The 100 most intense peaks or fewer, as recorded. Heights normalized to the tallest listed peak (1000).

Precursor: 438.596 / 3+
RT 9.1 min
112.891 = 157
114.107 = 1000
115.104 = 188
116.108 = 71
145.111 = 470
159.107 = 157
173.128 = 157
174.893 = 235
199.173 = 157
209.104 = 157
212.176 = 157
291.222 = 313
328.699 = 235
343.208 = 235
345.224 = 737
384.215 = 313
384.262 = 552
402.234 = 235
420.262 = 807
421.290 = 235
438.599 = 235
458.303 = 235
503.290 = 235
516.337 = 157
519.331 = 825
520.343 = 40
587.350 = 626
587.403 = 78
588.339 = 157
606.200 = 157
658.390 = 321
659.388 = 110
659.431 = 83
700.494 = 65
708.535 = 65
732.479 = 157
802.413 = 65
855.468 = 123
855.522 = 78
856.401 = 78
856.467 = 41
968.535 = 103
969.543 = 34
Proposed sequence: (itraq4)-SLIEAHVEK(itraq4), very strong
Formula: C53[13C]6H100N14[15N]2O17
From protein: glutamate synthase (ferredoxin) (COLO4_36597, A0A1R3G7I2)
Position in protein: 745-753
Species: Corchorus olitorius
Residues the ladder does not order: S1-L2, E8-K9
What each peak is:
mz,ion
114.107,reporter
115.104,reporter
116.108,reporter
145.111,cleaved tag
209.104,AH internal
328.699,y4²⁺
345.224,b2
420.262,y2
458.303,b3
519.331,y3
587.350,b4
658.390,b5
659.388,b5 isotope

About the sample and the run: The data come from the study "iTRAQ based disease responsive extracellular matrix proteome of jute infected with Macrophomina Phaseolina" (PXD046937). Taxon: Corchorus olitorius. Conditions of this sample: run type: fraction series; material: seedling extracellular matrix; extract: CaCl2-extracted cell wall proteins; itraq mix: uninfected control (114), Macrophomina phaseolina infected 24 h (115), 48 h (116), 96 h (117); fraction: SCX fraction 3. Digestion protease: trypsin. Instrument for these spectra: TripleTOF 6600.